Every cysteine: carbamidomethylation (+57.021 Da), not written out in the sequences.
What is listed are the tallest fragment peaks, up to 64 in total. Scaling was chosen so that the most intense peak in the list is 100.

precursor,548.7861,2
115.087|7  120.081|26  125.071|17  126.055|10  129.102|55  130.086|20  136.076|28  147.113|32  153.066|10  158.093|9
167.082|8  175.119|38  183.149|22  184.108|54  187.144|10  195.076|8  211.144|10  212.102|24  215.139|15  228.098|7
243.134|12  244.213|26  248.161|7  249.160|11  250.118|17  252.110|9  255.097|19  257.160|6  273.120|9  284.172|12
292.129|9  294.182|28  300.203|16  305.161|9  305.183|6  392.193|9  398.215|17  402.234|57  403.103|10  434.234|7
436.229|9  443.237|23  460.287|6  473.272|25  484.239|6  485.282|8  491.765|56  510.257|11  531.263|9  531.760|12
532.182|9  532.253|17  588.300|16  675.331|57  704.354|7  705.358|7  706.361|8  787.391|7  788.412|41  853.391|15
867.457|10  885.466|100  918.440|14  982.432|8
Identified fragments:
147.113,y1 +K
248.161,y2 +T
305.183,y3 +G
402.234,y4 +P
473.272,y5 +A
588.300,y6 +D
675.331,y7 +S
788.412,y8 +L
885.466,y9 +P
443.237,y9^2
491.765,y10^2 +P
212.102,b2 +NP
129.102,y1-H2O
130.086,y1-NH3
867.457,y9-H2O
434.234,y9-H2O^2
195.076,b2-NH3
292.129,b3-NH3
184.108,a2
183.149,int(PL-CO)
211.144,int(PL)
484.239,int(PLSDA)
510.257,int(PPLSD)
Call: NPPLSDAPGTK (99%)
Modified residues: none
Formula: C47H77N13O17
Monoisotopic mass: 1095.5560 Da
Precursor error: +1.5 ppm
Bonds covered: 10 of 10
From protein: Galactose-specific adhesin light subunit, putative (EHI_049690, B1N2L3)
Protein's organism: Entamoeba histolytica
Observed mass: 1095.558 Da

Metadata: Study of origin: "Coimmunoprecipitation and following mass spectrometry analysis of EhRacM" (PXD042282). Material from Entamoeba histolytica HM-1:IMSS was analysed. Protease for the digest: trypsin. Spectra from Orbitrap Fusion Lumos.